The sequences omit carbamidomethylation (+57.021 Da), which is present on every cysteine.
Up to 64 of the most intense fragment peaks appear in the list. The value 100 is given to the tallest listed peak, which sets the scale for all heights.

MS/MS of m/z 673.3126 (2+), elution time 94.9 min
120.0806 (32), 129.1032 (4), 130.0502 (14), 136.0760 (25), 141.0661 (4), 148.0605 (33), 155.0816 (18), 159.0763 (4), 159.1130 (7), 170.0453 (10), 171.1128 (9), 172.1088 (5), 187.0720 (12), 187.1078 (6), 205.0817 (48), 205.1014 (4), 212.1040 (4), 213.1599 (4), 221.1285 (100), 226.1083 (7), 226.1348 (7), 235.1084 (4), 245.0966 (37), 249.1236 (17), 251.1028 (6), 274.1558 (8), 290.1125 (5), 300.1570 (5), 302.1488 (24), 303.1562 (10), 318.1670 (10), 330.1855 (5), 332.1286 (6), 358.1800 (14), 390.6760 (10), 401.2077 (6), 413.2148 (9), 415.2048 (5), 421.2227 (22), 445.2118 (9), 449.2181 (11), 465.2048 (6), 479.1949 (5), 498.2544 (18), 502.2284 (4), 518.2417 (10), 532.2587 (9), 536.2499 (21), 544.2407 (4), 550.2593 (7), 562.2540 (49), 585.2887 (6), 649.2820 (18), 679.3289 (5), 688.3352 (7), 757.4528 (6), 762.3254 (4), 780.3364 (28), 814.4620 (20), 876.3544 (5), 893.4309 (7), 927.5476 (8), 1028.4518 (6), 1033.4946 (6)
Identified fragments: 221.1285: a2; 562.2540: y5; 205.0817: y2; 245.0966: internal PM(ox); 148.0605: y1; 120.0806: imm(F); 302.1488: internal FPG; 536.2499: internal PGFFS; 649.2820: y6; 155.0816: internal PG; 498.2544: y5-CH4SO; 249.1236: b2; 130.0502: y1-H2O; 358.1800: internal PM(ox)L; 187.0720: y2-H2O; 449.2181: internal FPGF; 318.1670: y3; 445.2118: internal SPM(ox)L; 532.2587: b5-H2O; 171.1128: internal LG; 550.2593: b5; 332.1286: internal SPM(ox); 585.2887: y6-CH4SO; 1028.4518: b9; 1033.4946: y10-CH4SO; 465.2048: y4; 679.3289: b6-H2O; 300.1570: y3-H2O; 479.1949: internal FSPM(ox); 235.1084: internal FS; 544.2407: y5-H2O
Candidates:
1. TFPGFFSPM(ox)LGE (90%)
2. TFPGFFSP(ox)MLGE (10%)
Modifications: oxidation on M9
Calculated mass: 1344.6060 Da
Precursor error: +3.4 ppm
Backbone bonds with an ion: 8 of 11

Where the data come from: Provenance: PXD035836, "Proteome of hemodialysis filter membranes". Biological source: Homo sapiens. Proteins adsorbed to used hemodialysis filter membranes from end-stage renal disease patients were eluted with a chaotropic buffer and characterised by shotgun proteomics to define a core membrane-bound proteome. The design covers inter-patient variability (one dialyzer per patient, helixone versus standard polysulfone membranes) and intra-patient stability (four dialyzers of one patient over 10 days). Sample details: material: hemodialysis membrane eluate; clinical group: end stage renal disease; treatment: hemodialysis; extract: chaotropic buffer elution; time: day 5; method: Orbitrap Exploris 480 with FAIMS. The peptides come from proteins digested with trypsin. The experiment used HCD for fragmentation.